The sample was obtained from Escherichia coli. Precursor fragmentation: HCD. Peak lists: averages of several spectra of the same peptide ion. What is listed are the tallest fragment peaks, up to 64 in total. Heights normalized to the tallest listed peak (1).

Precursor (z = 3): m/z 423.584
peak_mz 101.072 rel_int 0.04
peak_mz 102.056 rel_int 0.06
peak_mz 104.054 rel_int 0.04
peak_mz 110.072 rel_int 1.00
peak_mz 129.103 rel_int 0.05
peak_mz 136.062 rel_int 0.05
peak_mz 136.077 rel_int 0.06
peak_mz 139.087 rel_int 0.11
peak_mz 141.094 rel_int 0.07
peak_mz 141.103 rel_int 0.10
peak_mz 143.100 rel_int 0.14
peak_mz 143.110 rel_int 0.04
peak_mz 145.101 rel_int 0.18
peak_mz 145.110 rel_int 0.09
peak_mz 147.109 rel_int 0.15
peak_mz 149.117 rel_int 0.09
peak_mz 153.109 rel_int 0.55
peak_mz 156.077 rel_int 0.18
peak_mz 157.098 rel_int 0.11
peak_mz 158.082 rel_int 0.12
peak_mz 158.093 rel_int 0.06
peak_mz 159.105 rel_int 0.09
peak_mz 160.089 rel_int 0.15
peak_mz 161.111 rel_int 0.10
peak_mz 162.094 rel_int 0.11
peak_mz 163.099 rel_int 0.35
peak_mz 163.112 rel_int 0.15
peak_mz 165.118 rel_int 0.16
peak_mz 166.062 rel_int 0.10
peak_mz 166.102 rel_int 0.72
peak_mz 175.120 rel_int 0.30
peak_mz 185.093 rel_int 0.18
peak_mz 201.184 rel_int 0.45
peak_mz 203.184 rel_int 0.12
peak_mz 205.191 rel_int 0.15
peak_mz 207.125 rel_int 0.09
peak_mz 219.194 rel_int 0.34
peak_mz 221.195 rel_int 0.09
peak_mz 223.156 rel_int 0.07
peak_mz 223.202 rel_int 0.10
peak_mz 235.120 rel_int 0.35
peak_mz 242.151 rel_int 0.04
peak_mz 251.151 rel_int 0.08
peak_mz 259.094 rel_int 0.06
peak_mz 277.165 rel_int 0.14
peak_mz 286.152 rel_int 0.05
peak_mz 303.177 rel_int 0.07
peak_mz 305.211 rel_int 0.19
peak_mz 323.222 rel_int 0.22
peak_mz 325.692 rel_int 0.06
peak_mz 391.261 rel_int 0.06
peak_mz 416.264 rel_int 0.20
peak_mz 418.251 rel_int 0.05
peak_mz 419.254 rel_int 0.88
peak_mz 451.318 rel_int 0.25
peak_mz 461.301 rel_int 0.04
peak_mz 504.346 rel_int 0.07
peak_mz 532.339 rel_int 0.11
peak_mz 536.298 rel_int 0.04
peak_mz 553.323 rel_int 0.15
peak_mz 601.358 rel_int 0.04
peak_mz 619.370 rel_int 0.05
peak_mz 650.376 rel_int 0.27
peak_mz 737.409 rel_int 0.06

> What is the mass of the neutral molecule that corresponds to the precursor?
1267.730 Da, i.e. (m/z − 1.00728) × 3.

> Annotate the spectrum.
175.120 = y1 +R, 303.177 = y2 +Q, 416.264 = y3 +L, 553.323 = y4 +H, 277.165 = y4++, 650.376 = y5 +P, 325.692 = y5++, 737.409 = y6 +S, 419.254 = b1 +(itraq8)-N, 532.339 = b2 +I, 619.370 = b3 +S, 158.093 = y1-NH3, 286.152 = y2-NH3, 536.298 = y4-NH3, 601.358 = b3-H2O, 391.261 = a1, 504.346 = a2, 101.072 = imm. Q, 110.072 = imm. H, 305.211 = cleaved tag

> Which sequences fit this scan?
(itraq8)-NISPHLQR (confidence 99%)

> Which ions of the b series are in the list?
b1, b2 and b3.

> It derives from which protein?
UPF0227 protein YcfP (ycfP, P0A8E1), residues 165 to 172.

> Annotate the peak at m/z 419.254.
m/z 419.254 is assigned as b1, that is, the first residue (N), charge 1+.

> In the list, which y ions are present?
y1, y2, y3, y4, y5 and y6.